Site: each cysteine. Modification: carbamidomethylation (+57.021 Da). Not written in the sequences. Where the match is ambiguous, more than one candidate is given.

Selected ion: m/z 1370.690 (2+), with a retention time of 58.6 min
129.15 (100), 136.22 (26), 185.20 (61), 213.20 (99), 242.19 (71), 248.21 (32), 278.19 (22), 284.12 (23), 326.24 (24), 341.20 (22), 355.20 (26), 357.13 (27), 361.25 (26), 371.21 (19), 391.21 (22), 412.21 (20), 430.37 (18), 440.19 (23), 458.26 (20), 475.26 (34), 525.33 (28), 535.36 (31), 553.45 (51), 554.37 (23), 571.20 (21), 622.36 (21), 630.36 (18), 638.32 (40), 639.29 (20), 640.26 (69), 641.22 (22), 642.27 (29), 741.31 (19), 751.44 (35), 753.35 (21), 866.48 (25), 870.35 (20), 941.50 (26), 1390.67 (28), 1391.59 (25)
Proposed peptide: IVIKVNEDEM(+15.99)YPGEAGIDIYNLTK [probable]
Mods: oxidation on M10
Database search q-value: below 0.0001
From protein: DNA-directed RNA polymerase subunit beta (rpoB, P0A8V4)
Position in protein: 732-755
Species: Escherichia coli
Measured neutral mass: 2739.365 Da
Order not shown by the fragments: I1-V2, K4-V5, N6-Y11, P12-I17, T23-K24
Explained peaks: {"129.15": "y1-H2O", "213.20": "b2", "185.20": "a2", "553.45": "b5", "638.32": "y5", "751.44": "y6", "475.26": "y4", "248.21": "y2", "535.36": "b5-H2O", "1390.67": "y13", "525.33": "a5", "136.22": "immonium Y", "361.25": "y3", "1391.59": "y13 M+1", "866.48": "y7", "326.24": "b3", "554.37": "b5 M+1", "458.26": "y4-NH3", "639.29": "y5 M+1"}

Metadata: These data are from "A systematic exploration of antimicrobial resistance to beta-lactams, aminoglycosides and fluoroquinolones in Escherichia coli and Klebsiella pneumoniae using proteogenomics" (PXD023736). The analysed material came from Escherichia coli. Experimental condition: material: cell pellet; medium: Mueller-Hinton II broth; time: overnight culture. Proteins were subjected to digestion with trypsin. Instrument used: Orbitrap Fusion Lumos. Fragmentation used: HCD. Expect fragment mass errors of up to 0.5 m/z.